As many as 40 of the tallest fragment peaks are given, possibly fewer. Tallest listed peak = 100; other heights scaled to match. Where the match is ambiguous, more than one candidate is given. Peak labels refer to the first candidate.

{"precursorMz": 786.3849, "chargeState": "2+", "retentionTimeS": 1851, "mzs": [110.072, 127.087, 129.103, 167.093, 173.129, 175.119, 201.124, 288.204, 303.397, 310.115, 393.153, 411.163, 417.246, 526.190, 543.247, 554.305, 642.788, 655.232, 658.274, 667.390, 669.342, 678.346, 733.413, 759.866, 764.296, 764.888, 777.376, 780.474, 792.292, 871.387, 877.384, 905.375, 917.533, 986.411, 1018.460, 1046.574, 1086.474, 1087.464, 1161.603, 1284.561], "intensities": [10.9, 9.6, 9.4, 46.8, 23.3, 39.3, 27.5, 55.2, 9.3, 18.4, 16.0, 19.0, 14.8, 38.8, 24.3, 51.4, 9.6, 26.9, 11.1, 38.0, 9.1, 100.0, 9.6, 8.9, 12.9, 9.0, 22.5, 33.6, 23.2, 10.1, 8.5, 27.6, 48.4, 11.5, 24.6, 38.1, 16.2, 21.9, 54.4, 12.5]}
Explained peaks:
ion	m/z
y10++	678.346
y2	288.204
y9	1161.603
y4	554.305
y7	917.533
y1	175.119
b4	526.190
y8	1046.574
y5	667.390
y6	780.474
b7	905.375
b5	655.232
b8	1018.460
b6	792.292
prec-H2O++	777.376
b3	411.163
internal H[Carbamidomethyl]D	310.115
b3-H2O	393.153
y3	417.246
a6	764.296
b10	1284.561
imm. H	110.072
b10++	642.788
y10-H2O++	669.342
a7	877.384
Ranked matches:
* SEH[Carbamidomethyl]DEHLIHEIR	likely

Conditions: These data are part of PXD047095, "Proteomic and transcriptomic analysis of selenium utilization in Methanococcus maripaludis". The sample material stems from Methanococcus maripaludis. Recorded for this sample: strain: JJ (DSM 2067); genome: CP026606; material: cells; medium: McSe medium. The proteins underwent trypsin digestion. Instrument: Q Exactive, HCD.